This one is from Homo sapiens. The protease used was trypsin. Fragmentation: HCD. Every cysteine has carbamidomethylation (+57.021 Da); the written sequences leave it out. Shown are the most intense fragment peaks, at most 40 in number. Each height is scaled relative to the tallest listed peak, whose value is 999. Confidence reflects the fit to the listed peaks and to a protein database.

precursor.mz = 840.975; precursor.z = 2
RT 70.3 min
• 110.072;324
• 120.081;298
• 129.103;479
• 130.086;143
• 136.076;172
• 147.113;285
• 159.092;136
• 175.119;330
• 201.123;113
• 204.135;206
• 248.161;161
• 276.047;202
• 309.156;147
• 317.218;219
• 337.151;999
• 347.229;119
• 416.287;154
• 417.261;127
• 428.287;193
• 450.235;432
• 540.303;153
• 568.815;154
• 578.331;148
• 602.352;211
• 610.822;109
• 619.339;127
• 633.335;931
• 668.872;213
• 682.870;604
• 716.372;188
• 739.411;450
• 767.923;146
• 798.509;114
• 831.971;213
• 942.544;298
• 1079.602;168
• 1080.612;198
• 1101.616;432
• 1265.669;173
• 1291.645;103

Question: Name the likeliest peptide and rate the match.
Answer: IFRPSDLIHGEVLGK, 99%

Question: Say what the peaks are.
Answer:
- 110.072: imm H
- 120.081: imm F
- 129.103: y1-H2O
- 130.086: y1-NH3
- 147.113: y1
- 204.135: y2
- 317.218: y3
- 416.287: y4
- 417.261: b3
- 540.303: b9 2+
- 568.815: b10 2+
- 602.352: y6
- 633.335: b11 2+
- 682.870: b12 2+
- 716.372: b6
- 739.411: y7
- 767.923: b14 2+
- 831.971: p-H2O 2+
- 942.544: b8
- 1079.602: b9
- 1080.612: y10
- 1265.669: b11

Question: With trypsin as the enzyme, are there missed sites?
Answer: Missed cleavages: none.

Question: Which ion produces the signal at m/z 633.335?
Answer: The m/z 633.335 peak is b11 2+, meaning the first 11 residues (IFRPSDLIHGE), charge 2+.

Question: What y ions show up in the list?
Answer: y1, y2, y3, y4, y6, y7 and y10.